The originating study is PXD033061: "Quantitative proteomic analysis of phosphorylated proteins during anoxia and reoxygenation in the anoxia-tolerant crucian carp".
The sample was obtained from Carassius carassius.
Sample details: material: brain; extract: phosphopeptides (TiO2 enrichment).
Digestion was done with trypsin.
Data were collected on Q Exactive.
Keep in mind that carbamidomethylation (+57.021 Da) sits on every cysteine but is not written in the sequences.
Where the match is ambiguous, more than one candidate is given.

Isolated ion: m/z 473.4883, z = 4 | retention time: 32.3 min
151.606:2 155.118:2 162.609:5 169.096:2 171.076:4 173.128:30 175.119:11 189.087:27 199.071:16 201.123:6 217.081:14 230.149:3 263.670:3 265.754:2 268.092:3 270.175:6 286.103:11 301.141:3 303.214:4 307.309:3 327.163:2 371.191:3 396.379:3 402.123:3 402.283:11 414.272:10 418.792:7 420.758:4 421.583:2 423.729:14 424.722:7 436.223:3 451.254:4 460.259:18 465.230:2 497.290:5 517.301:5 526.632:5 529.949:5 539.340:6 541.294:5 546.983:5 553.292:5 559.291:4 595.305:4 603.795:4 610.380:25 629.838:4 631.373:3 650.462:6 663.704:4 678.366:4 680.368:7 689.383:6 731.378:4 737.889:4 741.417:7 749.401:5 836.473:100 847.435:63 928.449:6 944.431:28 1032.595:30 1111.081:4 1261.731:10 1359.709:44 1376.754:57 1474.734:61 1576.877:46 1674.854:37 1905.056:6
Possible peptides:
1. DTSLDTKLT[+79.9663]PEAHVKR, probability 99%
Mods: phosphorylation on T9
Elemental formula: C77H132N23O30P
Theoretical neutral mass: 1889.9248 Da
Cleavages seen: 11 of 15
Order taken from the database: D1-T2, K7-T9, P10-E11
Interpreted peaks: internal-SL-CO = 173.128; y1 = 175.119; a2 = 189.087; b2-H2O = 199.071; internal-SL = 201.123; b2 = 217.081; internal-TK = 230.149; y4 2+ = 270.175; b3-H2O = 286.103; y2 = 303.214; y3 = 402.283; y8-H3PO4 2+ = 460.259; y13 3+ = 529.949; y4 = 539.340; y5 = 610.380; y10 2+ = 629.838; y11-H3PO4 2+ = 631.373; y11 2+ = 680.368; y7 = 836.473; y9-H3PO4 = 1032.595; y11-H3PO4 = 1261.731; y11 = 1359.709; y12-H3PO4 = 1376.754; y12 = 1474.734; y14-H3PO4 = 1576.877; y14 = 1674.854